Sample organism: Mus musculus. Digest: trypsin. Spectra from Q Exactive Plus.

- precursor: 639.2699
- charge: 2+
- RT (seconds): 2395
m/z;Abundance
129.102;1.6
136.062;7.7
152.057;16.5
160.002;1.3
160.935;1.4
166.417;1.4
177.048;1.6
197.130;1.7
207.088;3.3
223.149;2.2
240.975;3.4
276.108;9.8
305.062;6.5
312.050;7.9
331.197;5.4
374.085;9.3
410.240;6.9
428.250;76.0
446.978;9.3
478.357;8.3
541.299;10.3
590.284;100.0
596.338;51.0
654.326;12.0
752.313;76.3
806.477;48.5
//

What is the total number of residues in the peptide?
Number of residues: 11.

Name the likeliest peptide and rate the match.
S[+79.9663]HS[+79.9663]PLPAPPSK [0.99]

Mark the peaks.
- y1-H2O, 129.102
- b2-H3PO4, 207.088
- b2, 305.062
- y3, 331.197
- b3-H3PO4, 374.085
- y4-H2O, 410.240
- y4, 428.250
- precursor-H3PO4++, 590.284
- y6, 596.338
- b7-H3PO4, 752.313
- y8, 806.477

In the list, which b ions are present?
b2.

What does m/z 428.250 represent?
The identity of the m/z 428.250 peak is y4: the last 4 residues (PPSK), charge 1+.

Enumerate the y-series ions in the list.
y3, y4, y6 and y8.

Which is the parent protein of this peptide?
Serine/arginine-rich splicing factor 6 (Srsf6, Q3TWW8), residues 301 to 311.